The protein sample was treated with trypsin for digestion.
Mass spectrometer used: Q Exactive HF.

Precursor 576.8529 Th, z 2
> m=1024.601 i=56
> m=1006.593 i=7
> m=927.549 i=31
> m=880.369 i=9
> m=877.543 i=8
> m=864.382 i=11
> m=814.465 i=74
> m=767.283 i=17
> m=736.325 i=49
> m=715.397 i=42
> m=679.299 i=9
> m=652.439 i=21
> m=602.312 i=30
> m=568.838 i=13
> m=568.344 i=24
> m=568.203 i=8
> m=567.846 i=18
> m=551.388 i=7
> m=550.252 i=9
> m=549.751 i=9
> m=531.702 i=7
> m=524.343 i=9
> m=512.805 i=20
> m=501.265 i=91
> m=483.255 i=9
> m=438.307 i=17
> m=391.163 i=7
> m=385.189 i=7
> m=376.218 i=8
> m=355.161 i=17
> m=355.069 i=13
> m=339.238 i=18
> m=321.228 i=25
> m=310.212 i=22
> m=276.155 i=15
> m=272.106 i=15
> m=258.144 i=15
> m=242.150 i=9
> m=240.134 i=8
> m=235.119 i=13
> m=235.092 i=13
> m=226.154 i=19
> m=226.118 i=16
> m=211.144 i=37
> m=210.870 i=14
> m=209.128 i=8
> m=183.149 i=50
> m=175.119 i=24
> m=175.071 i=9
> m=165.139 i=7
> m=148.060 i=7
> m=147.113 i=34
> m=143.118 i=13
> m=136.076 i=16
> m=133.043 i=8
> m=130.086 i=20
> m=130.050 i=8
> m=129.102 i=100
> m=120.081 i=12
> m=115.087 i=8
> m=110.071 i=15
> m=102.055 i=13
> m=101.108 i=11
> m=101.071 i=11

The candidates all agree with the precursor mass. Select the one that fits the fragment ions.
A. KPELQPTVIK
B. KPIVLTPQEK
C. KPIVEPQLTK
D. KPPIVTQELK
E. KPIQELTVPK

B = KPIVLTPQEK. Number of matched b and y ions: 6 for A, 16 for B, 10 for C, 6 for D and 8 for E.

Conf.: almost certain
Assigned peaks: y1-H2O = 129.102, y4 = 501.265, y7 = 814.465, y9 = 1024.601, PI-CO internal = 183.149, y6 = 715.397, PI internal = 211.144, y1 = 147.113, y8 = 927.549, y5 = 602.312, b3-H2O = 321.228, parent-NH3²⁺ = 568.344, PIV internal = 310.212, b6 = 652.439, y1-NH3 = 130.086, y9²⁺ = 512.805, b2 = 226.154, parent-H2O²⁺ = 567.846, b3 = 339.238, PQE internal = 355.161, b4 = 438.307, PQ internal = 226.118, y2 = 276.155, y2-H2O = 258.144, E immonium = 102.055, a1 = 101.108, Q immonium = 101.071, PIVLT internal = 524.343, y4-H2O = 483.255, b8 = 877.543, b2-NH3 = 209.128, b5 = 551.388, b9 = 1006.593